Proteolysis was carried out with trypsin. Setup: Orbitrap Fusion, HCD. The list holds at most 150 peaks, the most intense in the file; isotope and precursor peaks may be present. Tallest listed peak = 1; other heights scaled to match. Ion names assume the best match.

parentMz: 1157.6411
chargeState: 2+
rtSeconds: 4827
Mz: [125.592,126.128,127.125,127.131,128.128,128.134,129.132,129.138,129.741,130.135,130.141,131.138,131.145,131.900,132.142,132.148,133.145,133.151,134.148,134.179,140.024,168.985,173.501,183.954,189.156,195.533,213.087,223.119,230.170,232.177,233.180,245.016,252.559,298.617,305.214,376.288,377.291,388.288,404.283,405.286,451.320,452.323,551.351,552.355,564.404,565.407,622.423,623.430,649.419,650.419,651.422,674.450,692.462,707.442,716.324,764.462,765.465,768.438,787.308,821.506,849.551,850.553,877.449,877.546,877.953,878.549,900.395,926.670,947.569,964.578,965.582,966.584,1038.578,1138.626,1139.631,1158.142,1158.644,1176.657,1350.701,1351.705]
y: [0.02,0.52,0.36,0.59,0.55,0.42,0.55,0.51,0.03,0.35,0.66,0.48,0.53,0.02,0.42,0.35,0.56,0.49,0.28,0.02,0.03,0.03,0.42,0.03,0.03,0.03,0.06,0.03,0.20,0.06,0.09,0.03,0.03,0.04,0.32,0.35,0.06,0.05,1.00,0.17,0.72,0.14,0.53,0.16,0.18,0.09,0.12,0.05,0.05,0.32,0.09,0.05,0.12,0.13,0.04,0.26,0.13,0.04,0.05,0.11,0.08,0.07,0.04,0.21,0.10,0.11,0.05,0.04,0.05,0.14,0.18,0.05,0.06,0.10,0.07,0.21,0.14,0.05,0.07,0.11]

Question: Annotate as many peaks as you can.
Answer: 451.320 (y1 +K[TMTpro]), 564.404 (y2 +I), 692.462 (y3 +Q), 821.506 (y4 +E), 1138.626 (y7 +TSE), 1350.701 (y9 +PD), 404.283 (b1 +[TMTpro]-V), 551.351 (b2 +F), 650.419 (b3 +V), 707.442 (b4 +G), 764.462 (b5 +G), 877.546 (b6 +L), 964.578 (b7 +S), 1176.657 (b9 +PD), 674.450 (y3-H2O), 376.288 (a1), 622.423 (a3), 849.551 (a6), 213.087 (int. PD), 305.214 (whole tag), 126.128 (reporter ion), 127.125 (reporter ion), 127.131 (reporter ion), 128.128 (reporter ion), 128.134 (reporter ion), 129.132 (reporter ion), 129.138 (reporter ion), 130.135 (reporter ion), 130.141 (reporter ion), 131.138 (reporter ion), 131.145 (reporter ion), 132.142 (reporter ion), 132.148 (reporter ion), 133.145 (reporter ion), 133.151 (reporter ion), 134.148 (reporter ion), 377.291 (a1 isotope), 405.286 (b1 isotope), 452.323 (y1 isotope), 552.355 (b2 isotope), 565.407 (y2 isotope), 623.430 (a3 isotope), 651.422 (b3 isotope), 765.465 (b5 isotope), 850.553 (a6 isotope), 878.549 (b6 isotope), 1139.631 (y7 isotope), 1351.705 (y9 isotope)

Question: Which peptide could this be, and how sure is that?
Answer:
1) [TMTpro]-VFVGGLSPDTSEEQIK[TMTpro] (prob. 99%)

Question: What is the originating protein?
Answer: Heterogeneous nuclear ribonucleoprotein D-like (Hnrnpdl, Q3SWU3), residues 138 to 153; it is shared, with other genes numbering 1.